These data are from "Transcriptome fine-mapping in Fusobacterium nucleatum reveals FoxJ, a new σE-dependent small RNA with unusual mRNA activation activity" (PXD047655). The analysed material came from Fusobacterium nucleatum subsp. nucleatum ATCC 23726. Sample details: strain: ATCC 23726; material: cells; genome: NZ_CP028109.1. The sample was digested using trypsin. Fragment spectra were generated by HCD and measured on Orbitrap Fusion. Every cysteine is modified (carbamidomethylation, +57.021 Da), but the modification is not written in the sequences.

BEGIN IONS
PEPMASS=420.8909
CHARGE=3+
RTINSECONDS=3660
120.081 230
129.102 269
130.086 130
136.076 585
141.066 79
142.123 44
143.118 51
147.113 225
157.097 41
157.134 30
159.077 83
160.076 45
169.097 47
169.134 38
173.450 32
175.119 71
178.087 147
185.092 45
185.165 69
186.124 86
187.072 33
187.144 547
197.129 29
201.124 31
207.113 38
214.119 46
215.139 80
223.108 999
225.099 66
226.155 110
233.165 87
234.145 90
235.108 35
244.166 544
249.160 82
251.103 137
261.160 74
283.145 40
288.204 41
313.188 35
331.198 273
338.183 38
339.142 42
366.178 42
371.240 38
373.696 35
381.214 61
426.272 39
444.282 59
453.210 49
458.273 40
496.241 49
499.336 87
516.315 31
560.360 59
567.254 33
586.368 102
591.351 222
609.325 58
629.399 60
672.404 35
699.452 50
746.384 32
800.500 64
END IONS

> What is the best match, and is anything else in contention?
{"TLVNSHLDFSK": "confident"}

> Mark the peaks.
y1 at 147.113, y2 at 234.145, y3 at 381.214, y4 at 496.241, y5 at 609.325, y6 at 746.384, y6 2+ at 373.696, b2 at 215.139, y1-H2O at 129.102, y1-NH3 at 130.086, b2-H2O at 197.129, a2 at 187.144, SHL internal at 338.183, NSH internal at 339.142, HLD internal at 366.178, SHLD internal at 453.210, imm(F) at 120.081
Looks chimeric with: GEYLTLSPVRK (3+), giving b2 at 187.072, y4 at 499.336, y5 at 586.368, y6 at 699.452, y7 at 800.500